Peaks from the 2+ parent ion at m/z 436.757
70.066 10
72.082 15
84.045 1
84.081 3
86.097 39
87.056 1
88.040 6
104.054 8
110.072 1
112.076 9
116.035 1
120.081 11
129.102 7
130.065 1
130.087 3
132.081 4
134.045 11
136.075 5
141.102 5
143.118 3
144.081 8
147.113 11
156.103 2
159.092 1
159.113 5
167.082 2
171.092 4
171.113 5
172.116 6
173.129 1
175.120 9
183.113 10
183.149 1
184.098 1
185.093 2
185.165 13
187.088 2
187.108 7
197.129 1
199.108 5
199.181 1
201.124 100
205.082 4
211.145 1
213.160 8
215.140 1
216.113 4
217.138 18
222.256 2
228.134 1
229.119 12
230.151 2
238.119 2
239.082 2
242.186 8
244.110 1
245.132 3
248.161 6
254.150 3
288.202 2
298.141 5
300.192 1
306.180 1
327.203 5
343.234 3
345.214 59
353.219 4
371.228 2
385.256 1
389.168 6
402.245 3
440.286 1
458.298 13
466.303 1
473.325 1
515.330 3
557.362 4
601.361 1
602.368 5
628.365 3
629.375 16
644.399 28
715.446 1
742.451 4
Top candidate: TVDVLTPK (leaning); else TVDVLPTK (doubtful)
The order of two neighbouring residues is in doubt.
Labelled peaks for the first candidate: {"P immonium": 70.07, "V immonium": 72.08, "K-NH3 immonium": 84.08, "L/I immonium": 86.10, "D immonium": 88.04, "y1-H2O": 129.10, "y1-NH3": 130.09, "y1": 147.11, "internal-TP-CO": 171.11, "a2": 173.13, "b2-H2O": 183.11, "internal-VL-CO": 185.17, "internal-LT-H2O": 197.13, "internal-TP": 199.11, "b2": 201.12, "internal-VL": 213.16, "internal-LT": 215.14, "b3-H2O": 298.14, "y3-H2O": 327.20, "y3": 345.21, "y4-H2O": 440.29, "y4": 458.30, "y5": 557.36}

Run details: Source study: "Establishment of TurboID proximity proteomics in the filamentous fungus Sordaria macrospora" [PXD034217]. The sample derives from Sordaria macrospora. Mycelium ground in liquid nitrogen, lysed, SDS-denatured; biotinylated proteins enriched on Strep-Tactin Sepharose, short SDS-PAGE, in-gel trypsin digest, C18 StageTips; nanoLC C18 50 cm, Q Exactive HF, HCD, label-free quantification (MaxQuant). The proteins were cleaved with trypsin. Tandem mass spectra were obtained on Q Exactive HF. Charge deconvolution was applied to those fragments whose charge was readable.